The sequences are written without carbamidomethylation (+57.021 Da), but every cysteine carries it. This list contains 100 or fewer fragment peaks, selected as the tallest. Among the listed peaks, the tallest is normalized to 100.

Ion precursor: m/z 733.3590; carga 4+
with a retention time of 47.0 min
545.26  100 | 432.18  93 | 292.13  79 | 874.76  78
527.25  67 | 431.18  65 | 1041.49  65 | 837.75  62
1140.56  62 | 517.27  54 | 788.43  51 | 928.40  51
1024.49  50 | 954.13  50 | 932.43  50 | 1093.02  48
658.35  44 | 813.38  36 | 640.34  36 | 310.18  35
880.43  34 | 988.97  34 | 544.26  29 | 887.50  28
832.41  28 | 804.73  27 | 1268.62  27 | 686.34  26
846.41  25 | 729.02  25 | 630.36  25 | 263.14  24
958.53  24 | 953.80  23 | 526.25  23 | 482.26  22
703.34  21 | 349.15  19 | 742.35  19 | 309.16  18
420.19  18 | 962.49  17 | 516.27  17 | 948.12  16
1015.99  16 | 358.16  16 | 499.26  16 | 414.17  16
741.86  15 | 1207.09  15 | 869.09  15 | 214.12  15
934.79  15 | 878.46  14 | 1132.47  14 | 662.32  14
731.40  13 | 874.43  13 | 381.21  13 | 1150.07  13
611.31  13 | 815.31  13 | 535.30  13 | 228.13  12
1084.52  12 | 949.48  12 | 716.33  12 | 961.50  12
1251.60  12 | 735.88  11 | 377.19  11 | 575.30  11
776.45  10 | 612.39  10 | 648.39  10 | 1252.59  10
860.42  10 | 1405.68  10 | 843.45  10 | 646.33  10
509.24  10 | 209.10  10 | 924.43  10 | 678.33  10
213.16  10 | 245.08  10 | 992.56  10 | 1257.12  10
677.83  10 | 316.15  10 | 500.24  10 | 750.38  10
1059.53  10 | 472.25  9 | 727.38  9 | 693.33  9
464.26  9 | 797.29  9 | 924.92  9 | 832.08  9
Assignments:
- y2, 310.18
- y3, 381.21
- y4, 482.26
- y5, 611.31
- y6, 742.35
- y7, 813.38
- y8, 928.40
- y9, 1041.49
- y10, 1140.56
- y11, 1268.62
- y12, 1405.68
- y12^2, 703.34
- y15^2, 846.41
- y17^2, 932.43
- y18^2, 988.97
- y19^2, 1024.49
- y20^2, 1093.02
- y20^3, 729.02
- y22^3, 804.73
- y23^3, 837.75
- y24^3, 880.43
- y25^3, 934.79
- y26^3, 953.80
- b3, 292.13
- b4, 420.19
- b20^2, 1059.53
- y11-NH3, 1251.60
- y19-NH3^2, 1015.99
- y20-NH3^2, 1084.52
- internal GYQ, 349.15
- internal VNIH, 464.26
- y26^3 13C, 954.13
Possible sequences:
#1 AGYQVNIHAIGDATNHQVLDAMETAYK | 0.99
Precursor error: +1.4 ppm; Share of listed intensity explained: 41%; Bond coverage: 21 of 26; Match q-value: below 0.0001; Neutral mass: 2929.407 Da; Residues the ladder does not order: N6-I7, G11-D12, A13-N15, Y26-K27

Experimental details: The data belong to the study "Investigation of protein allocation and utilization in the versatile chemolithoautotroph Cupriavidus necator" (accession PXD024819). This sample is of Cupriavidus necator H16 origin. Enzyme: trypsin. The instrument in this experiment was Q Exactive HF; ions were fragmented by HCD.